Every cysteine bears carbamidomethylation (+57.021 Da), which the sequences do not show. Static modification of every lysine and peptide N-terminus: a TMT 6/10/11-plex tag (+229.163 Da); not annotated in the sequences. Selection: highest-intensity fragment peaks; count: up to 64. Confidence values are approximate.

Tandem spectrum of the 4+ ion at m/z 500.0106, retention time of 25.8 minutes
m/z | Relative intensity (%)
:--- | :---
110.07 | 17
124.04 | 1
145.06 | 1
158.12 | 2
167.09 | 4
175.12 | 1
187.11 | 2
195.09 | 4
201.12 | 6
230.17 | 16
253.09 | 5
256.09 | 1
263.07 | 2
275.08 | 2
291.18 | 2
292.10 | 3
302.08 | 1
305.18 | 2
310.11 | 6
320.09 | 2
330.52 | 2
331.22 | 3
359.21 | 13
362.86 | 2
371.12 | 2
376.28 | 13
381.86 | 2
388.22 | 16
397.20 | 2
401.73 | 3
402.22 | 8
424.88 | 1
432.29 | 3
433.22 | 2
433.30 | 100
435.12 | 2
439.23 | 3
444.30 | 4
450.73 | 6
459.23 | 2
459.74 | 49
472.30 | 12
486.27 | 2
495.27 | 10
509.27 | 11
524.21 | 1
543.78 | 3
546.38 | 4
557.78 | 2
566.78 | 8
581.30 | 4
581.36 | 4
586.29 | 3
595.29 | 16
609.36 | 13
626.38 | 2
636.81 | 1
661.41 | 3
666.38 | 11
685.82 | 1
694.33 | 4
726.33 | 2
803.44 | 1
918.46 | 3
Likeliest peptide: EIHGHDVDGM(+15.99)DLGK, confident
Modifications: oxidation on M10; Molecular formula: C79[13C]8H139N21[15N]2O28S; Monoisotopic mass: 1996.0090 Da; Explained intensity: 80%; Backbone bonds with an ion: 13 of 13; Protein: Myozenin-2 (Myoz2, Q9JJW5); Species: Mus musculus; Order taken from the database: none
Fragment assignments:
- 376.28: y1
- 433.30: y2
- 546.38: y3
- 661.41: y4
- 359.21: b1
- 472.30: b2
- 609.36: b3
- 305.18: b3²⁺
- 666.38: b4
- 803.44: b5
- 402.22: b5²⁺
- 918.46: b6
- 459.74: b6²⁺
- 509.27: b7²⁺
- 566.78: b8²⁺
- 595.29: b9²⁺
- 397.20: b9³⁺
- 726.33: b11²⁺
- 450.73: b6-H2O²⁺
- 557.78: b8-H2O²⁺
- 586.29: b9-H2O²⁺
- 331.22: a1
- 444.30: a2
- 581.36: a3
- 167.09: HG-CO internal
- 195.09: HG internal
- 253.09: HD internal
- 263.07: M(+15.99)D internal
- 310.11: GHD internal
- 320.09: DGM(+15.99) internal
- 435.12: DGM(+15.99)D internal
- 110.07: H immonium
- 230.17: intact tag

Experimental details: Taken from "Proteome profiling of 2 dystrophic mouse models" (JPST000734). Species: Mus musculus. Sample conditions: strain: C57BL/6 background; material: tibialis anterior muscle; health: mixed: healthy and Duchenne muscular dystrophy models; multiplexed genotypes: wild type, mdx, mdx52 (3 mice each); fraction: IEF fraction 42. The proteins underwent trypsin digestion. Acquisition: HCD on Q Exactive.